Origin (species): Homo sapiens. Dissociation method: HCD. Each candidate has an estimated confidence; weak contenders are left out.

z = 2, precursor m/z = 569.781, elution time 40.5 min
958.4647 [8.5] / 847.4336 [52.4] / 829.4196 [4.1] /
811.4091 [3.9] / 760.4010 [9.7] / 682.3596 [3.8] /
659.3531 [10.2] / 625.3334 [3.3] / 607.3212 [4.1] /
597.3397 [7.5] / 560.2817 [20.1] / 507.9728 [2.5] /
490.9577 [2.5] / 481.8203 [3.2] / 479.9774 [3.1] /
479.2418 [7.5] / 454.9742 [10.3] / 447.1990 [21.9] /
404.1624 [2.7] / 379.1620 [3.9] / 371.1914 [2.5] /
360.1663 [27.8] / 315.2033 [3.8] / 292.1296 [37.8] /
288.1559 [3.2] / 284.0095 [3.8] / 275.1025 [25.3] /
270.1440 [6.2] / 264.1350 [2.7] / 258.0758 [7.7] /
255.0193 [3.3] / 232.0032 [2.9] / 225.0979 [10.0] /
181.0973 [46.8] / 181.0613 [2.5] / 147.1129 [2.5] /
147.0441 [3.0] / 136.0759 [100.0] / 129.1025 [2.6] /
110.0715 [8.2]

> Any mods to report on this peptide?
Nope.

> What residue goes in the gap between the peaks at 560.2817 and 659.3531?
Difference 99.0714, in line with valine (V) (residue mass 99.0684).

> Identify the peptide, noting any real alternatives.
YQSTVISHGF
How sure: 0.99

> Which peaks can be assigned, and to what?
136.0759 imm(Y), 847.4336 y8, 292.1296 b2, 360.1663 y3, 275.1025 b2-17, 447.1990 y4, 560.2817 y5, 659.3531 y6, 225.0979 int(SH), 760.4010 y7, 958.4647 y9-17, 110.0715 imm(H), 479.2418 y9-18^2+, 270.1440 int(STV-18), 829.4196 y8-18, 379.1620 b3, 288.1559 int(STV), 264.1350 a2